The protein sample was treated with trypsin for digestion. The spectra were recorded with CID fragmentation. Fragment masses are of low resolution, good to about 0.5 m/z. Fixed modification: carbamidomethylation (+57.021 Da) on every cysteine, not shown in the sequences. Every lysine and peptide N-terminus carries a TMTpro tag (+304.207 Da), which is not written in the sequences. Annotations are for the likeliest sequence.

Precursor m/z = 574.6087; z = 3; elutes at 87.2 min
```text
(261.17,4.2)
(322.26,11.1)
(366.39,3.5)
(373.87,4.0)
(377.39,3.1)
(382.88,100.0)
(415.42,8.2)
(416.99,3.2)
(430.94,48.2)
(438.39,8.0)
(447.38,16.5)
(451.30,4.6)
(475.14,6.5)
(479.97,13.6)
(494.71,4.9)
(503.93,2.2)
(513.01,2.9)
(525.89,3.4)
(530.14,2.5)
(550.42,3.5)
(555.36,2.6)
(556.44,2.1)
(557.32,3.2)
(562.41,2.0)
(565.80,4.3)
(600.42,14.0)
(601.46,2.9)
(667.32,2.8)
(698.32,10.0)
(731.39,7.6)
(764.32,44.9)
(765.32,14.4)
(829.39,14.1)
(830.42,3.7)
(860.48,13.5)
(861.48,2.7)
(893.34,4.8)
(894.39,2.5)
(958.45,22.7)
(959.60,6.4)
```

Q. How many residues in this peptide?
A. Residue count: 11.

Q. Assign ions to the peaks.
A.
ion	m/z
y2 +FR	322.26
y3 +E	451.30
y5 +ES	667.32
y6 +P	764.32
y6^2	382.88
y7 +E	893.34
y7^2	447.38
b3 +LS(ph)L	698.32
b4 +M	829.39
b4^2	415.42
b5 +E	958.45
b5^2	479.97
y7-18^2	438.39
b3-98	600.42
b4-98	731.39
b5-98	860.48
b5-98^2	430.94
a2	557.32
b3-98 M+1	601.46
y6 M+1	765.32
b4 M+1	830.42
b5-98 M+1	861.48
y7 M+1	894.39
b5 M+1	959.60

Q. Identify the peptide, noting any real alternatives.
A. LS(ph)LMEPESEFR (99%)